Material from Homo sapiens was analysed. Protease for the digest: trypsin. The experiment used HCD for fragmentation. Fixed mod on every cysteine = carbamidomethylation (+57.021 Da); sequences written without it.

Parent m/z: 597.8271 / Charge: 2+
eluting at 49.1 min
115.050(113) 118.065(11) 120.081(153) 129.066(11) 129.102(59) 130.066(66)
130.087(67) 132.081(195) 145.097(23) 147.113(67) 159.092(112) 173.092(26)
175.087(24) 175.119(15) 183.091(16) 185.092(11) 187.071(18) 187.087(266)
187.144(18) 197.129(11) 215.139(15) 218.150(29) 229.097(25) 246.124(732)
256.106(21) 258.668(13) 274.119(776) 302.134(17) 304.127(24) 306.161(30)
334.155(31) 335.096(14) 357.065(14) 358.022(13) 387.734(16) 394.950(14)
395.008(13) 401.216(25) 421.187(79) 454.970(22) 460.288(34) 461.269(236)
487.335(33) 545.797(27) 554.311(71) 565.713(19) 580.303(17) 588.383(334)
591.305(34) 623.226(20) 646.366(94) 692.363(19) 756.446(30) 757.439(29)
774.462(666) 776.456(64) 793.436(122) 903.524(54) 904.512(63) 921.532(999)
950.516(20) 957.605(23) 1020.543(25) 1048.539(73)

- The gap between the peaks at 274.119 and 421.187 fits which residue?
  The gap comes to 147.068. The residue that fits is phenylalanine (F), residue mass 147.068.

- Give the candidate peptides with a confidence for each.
  SWFWTRLAK (0.99)

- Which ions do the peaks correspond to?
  {"147.113": "y1 +K", "218.150": "y2 +A", "487.335": "y4 +RL", "588.383": "y5 +T", "774.462": "y6 +W", "387.734": "y6++", "921.532": "y7 +F", "461.269": "y7++", "554.311": "y8++ +W", "274.119": "b2 +SW", "421.187": "b3 +F", "1048.539": "b8", "129.102": "y1-H2O", "130.087": "y1-NH3", "756.446": "y6-H2O", "757.439": "y6-NH3", "903.524": "y7-H2O", "904.512": "y7-NH3", "545.797": "y8-NH3++", "256.106": "b2-H2O", "246.124": "a2", "1020.543": "a8", "306.161": "internal WF-CO", "334.155": "internal WF", "591.305": "internal FWTR", "120.081": "immonium F", "159.092": "immonium W"}

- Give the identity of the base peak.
  The annotation at m/z 921.532 is y7, which stands for the last 7 residues (FWTRLAK), charge 1+.

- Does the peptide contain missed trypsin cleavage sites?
  No cut occurred after R6, so the count is 1.

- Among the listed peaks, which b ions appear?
  b2, b3 and b8.

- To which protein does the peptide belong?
  Myeloid differentiation primary response protein MyD88 (MYD88, Q99836), residues 283 to 291.